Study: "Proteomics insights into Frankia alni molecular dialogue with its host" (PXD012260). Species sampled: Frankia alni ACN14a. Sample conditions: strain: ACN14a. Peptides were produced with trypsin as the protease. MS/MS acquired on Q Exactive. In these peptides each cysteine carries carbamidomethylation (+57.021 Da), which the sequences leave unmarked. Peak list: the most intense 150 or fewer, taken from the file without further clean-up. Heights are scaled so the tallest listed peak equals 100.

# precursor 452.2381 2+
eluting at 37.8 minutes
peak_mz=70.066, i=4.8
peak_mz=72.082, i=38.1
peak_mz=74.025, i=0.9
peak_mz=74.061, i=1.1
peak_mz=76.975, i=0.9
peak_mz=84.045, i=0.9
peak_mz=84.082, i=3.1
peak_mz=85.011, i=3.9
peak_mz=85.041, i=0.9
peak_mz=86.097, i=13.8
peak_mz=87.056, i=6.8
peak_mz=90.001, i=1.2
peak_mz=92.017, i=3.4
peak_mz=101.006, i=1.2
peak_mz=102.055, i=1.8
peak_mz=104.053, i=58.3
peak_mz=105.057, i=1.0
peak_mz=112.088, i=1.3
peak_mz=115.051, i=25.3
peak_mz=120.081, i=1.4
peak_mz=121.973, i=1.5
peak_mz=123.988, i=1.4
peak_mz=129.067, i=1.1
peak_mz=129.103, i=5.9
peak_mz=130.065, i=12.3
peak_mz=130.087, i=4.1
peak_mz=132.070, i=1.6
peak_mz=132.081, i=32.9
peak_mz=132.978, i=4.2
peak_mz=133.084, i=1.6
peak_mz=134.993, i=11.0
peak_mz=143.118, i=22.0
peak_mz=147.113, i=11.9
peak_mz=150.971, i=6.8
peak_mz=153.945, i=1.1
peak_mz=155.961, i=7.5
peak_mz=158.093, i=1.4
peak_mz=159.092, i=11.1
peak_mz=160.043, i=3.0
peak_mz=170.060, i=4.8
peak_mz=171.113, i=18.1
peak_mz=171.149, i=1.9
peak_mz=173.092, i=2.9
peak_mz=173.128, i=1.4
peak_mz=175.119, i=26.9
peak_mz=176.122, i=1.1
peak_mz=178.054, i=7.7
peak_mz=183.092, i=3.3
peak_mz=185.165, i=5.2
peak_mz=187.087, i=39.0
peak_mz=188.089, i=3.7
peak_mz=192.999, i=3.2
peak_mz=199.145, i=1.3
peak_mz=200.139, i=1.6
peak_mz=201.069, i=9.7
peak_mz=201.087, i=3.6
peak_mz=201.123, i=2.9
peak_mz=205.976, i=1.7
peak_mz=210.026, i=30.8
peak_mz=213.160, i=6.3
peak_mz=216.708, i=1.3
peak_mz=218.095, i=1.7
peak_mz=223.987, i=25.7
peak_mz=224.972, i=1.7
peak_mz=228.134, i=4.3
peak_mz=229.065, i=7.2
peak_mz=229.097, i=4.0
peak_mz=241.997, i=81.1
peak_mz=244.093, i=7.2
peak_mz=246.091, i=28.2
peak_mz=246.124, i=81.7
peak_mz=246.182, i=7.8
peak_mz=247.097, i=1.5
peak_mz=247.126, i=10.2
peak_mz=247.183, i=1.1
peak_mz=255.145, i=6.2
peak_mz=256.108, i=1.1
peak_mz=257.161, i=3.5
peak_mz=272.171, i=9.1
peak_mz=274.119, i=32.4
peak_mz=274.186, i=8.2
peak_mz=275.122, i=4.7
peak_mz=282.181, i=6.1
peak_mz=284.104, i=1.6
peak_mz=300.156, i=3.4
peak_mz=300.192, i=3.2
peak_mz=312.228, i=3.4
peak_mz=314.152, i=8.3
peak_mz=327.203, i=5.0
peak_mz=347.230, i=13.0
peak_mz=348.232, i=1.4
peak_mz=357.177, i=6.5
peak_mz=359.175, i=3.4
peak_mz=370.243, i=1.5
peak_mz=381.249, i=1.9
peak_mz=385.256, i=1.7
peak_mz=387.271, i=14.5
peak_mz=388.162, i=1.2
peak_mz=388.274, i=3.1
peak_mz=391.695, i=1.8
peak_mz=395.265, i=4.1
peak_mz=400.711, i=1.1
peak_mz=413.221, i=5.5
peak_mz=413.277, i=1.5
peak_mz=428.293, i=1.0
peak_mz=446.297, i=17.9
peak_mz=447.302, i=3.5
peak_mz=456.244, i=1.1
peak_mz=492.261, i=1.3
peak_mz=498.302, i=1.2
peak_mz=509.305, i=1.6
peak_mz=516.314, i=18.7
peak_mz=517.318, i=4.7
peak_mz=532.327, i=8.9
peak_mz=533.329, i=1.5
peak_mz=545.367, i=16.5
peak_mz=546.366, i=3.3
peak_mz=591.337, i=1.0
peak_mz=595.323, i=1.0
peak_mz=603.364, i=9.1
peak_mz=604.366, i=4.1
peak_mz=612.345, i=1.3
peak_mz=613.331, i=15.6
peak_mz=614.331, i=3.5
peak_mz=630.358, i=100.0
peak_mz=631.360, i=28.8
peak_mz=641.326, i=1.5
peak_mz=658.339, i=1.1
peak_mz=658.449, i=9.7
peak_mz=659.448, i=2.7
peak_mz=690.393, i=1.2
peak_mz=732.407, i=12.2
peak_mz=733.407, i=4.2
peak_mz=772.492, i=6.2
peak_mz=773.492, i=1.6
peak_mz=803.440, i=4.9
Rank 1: SWNELVR, 0.99
PTMs: none
Precursor mass error: +0.7 ppm
Bond coverage: 5 of 6
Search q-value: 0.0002
Protein's organism: Frankia alni
Residues the ladder does not order: S1-W2
Fragment matches: 175.119 is y1; 274.186 is y2; 387.271 is y3; 516.314 is y4; 630.358 is y5; 274.119 is b2; 388.162 is b3; 158.093 is y1-NH3; 257.161 is y2-NH3; 370.243 is y3-NH3; 498.302 is y4-H2O; 612.345 is y5-H2O; 613.331 is y5-NH3; 256.108 is b2-H2O; 246.124 is a2; 357.177 is int. NEL; 456.244 is int. NELV; 72.082 is V immonium; 84.045 is E-H2O immonium; 86.097 is L/I immonium; 87.056 is N immonium; 102.055 is E immonium; 112.088 is R-NH3 immonium; 159.092 is W immonium; 176.122 is y1 iso1; 247.126 is a2 iso1; 275.122 is b2 iso1; 388.274 is y3 iso1; 517.318 is y4 iso1; 614.331 is y5-NH3 iso1; 631.360 is y5 iso1
Another precursor seems to contribute: MNIVVTVK [z=2] - 147.113 is y1; 246.091 is b2; 246.182 is y2; 347.230 is y3; 359.175 is b3; 446.297 is y4; 545.367 is y5; 658.449 is y6; 772.492 is y7